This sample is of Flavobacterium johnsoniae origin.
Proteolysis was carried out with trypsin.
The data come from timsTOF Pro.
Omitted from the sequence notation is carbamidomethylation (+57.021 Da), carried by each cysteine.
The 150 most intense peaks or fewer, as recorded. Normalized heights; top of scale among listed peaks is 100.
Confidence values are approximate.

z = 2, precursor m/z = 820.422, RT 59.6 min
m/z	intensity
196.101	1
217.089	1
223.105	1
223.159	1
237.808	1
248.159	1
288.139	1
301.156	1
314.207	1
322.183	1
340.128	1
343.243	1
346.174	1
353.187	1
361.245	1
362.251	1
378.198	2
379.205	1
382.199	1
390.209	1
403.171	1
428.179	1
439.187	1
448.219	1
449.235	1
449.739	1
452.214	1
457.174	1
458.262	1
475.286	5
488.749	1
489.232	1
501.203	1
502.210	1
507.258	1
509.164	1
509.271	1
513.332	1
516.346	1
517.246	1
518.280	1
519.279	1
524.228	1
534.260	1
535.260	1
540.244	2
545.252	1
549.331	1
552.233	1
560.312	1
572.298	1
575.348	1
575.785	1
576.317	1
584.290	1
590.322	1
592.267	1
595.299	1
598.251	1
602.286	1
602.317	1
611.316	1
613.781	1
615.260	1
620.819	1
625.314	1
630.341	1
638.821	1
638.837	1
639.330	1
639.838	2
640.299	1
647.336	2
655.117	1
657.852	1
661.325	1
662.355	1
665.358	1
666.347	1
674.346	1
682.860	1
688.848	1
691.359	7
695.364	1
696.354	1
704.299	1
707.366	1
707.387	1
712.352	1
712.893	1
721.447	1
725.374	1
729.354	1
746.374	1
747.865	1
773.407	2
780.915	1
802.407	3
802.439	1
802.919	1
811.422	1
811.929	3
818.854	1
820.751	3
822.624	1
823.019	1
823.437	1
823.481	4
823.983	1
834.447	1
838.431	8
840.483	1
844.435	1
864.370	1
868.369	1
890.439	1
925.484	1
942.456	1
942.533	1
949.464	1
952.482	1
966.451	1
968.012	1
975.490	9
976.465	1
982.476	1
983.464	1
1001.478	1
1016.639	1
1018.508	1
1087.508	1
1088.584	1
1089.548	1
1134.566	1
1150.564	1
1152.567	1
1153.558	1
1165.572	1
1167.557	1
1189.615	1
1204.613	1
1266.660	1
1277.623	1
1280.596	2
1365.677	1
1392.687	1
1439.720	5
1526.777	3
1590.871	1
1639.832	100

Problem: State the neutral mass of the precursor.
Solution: From (m/z − 1.00728) × 2 we get 1638.829 Da.

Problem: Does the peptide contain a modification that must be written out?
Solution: None to report.

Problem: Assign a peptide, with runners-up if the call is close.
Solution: {"LSYSTLHFTDNLTK": "99%"}

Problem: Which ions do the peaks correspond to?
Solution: y2 at 248.159, b3-18 at 346.174, y3 at 361.245, y4-17 at 458.262, y4 at 475.286, b5-18 at 534.260, y5-18 at 572.298, y5 at 590.322, y11^2 at 638.837, b11^2 at 640.299, b6-18 at 647.336, b6 at 665.358, y6-17 at 674.346, y6 at 691.359, b7 at 802.407, precursor-18^2 at 811.422, y7 at 838.431, b8 at 949.464, y8 at 975.490, y9 at 1088.584, b10 at 1165.572, y10 at 1189.615, b12 at 1392.687, y12 at 1439.720, y13 at 1526.777, precursor at 1639.832

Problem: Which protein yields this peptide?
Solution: TonB-dependent transporter Oar-like beta-barrel domain-containing protein (Fjoh_3841, A5FD66), residues 485 to 498.

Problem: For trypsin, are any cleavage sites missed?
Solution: No, none.

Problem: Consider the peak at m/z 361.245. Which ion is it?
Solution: Ion: y3. m/z: 361.245. Corresponds to the last 3 residues (LTK), charge 1+.

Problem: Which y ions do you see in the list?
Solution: y2, y3, y4, y5, y6, y7, y8, y9, y10, y11, y12 and y13.